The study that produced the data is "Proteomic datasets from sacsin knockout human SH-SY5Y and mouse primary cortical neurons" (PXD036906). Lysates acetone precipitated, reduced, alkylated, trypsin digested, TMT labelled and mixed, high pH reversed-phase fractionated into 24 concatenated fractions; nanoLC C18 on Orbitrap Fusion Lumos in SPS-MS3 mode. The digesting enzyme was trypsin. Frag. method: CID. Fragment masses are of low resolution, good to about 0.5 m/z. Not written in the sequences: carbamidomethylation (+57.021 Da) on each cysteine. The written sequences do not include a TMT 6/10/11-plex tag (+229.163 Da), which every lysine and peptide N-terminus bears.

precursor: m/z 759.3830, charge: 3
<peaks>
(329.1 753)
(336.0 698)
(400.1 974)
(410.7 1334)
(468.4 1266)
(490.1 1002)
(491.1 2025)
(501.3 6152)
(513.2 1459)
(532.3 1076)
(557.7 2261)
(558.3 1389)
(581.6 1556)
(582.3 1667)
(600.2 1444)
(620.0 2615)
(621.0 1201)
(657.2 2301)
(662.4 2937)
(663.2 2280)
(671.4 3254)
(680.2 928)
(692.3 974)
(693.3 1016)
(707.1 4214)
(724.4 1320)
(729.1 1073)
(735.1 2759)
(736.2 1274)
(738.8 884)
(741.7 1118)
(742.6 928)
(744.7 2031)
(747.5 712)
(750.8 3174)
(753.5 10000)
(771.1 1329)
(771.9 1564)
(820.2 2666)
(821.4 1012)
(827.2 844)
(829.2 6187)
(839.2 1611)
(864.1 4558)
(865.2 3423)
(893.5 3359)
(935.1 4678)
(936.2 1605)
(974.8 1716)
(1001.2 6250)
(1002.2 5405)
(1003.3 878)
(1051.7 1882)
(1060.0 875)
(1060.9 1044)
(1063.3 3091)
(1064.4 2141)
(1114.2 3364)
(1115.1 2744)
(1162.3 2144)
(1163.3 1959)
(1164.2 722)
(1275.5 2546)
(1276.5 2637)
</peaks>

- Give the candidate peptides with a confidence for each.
  - VALSGYDQVLHEDETTNR (0.99)

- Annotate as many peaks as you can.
  * 400.1 = b2
* 491.1 = y4
* 501.3 = y8++
* 513.2 = b3
* 557.7 = y9++
* 581.6 = b9++
* 600.2 = b4
* 620.0 = y5
* 621.0 = y5 iso1
* 657.2 = b5
* 671.4 = y11++
* 707.1 = b11++
* 729.1 = y12++
* 735.1 = y6
* 736.2 = y6 iso1
* 753.5 = p-H2O+++
* 771.1 = b12++
* 820.2 = b6
* 821.4 = b6 iso1
* 829.2 = b13++
* 839.2 = y14++
* 864.1 = y7
* 893.5 = b14++
* 974.8 = y17++
* 1001.2 = y8
* 1051.7 = b17++
* 1063.3 = b8
* 1064.4 = b8 iso1
* 1114.2 = y9
* 1115.1 = y9 iso1
* 1162.3 = b9
* 1163.3 = b9 iso1
* 1275.5 = b10

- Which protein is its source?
  Guanine nucleotide-binding protein G(o) subunit alpha (Gnao1, P18872), residues 226 to 243.

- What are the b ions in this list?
  b2, b3, b4, b5, b6, b8, b9, b10, b11, b12, b13, b14 and b17.

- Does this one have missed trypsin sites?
  Zero missed sites.

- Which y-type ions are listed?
  y4, y5, y6, y7, y8, y9, y11, y12, y14 and y17.